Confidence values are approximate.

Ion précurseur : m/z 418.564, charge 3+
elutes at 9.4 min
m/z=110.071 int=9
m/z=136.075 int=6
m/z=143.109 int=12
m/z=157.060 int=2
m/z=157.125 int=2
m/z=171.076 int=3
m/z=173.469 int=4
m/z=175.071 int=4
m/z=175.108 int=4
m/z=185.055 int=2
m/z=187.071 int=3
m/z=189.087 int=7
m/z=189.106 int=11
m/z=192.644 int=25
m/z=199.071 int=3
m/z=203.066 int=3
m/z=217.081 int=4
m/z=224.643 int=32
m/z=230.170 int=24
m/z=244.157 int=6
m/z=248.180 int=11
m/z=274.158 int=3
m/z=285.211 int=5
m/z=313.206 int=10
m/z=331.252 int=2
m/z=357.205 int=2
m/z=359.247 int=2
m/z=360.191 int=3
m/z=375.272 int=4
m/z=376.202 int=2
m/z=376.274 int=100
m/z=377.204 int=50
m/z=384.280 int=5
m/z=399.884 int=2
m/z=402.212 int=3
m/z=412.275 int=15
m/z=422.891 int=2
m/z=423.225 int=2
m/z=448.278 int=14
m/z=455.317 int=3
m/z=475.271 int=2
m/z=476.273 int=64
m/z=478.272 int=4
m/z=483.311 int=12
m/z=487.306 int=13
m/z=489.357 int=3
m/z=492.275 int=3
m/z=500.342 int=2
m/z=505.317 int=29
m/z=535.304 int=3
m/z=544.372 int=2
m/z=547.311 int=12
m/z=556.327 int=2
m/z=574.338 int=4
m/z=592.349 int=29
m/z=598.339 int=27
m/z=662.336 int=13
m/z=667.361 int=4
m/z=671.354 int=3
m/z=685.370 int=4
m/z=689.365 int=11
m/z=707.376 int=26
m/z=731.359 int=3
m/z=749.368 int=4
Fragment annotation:
376.274 → y1
505.317 → y2
592.349 → y3
707.376 → y4
377.204 → b1
476.273 → b2
547.311 → b3
662.336 → b4
749.368 → b5
359.247 → y1-NH3
487.306 → y2-H2O
244.157 → y2-H2O²⁺
574.338 → y3-H2O
689.365 → y4-H2O
412.275 → b2-CH4SO
483.311 → b3-CH4SO
598.339 → b4-CH4SO
685.370 → b5-CH4SO
731.359 → b5-H2O
448.278 → a2
175.071 → int(DS-CO)
185.055 → int(DS-H2O)
187.071 → int(AD)
189.087 → int(SE-CO)
199.071 → int(SE-H2O)
203.066 → int(DS)
217.081 → int(SE)
230.170 → intact tag
Peptide: (+229.16)-M(+15.99)VADSEK(+229.16) [high, 99%]
Mods: a TMT 6/10/11-plex tag on the N-terminus, oxidation on M1 and a TMT 6/10/11-plex tag on K7
Matched intensity: 71%
Backbone bonds with an ion: 6 of 6
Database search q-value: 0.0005
Protein's organism: Chaetomium thermophilum
Order not shown by the fragments: none

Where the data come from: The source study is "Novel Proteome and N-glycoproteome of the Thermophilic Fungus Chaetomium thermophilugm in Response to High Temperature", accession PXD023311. The biological source of the sample is Thermochaetoides thermophila. Protease: trypsin. The measurements used Q Exactive Plus as the mass spectrometer and HCD for fragmentation.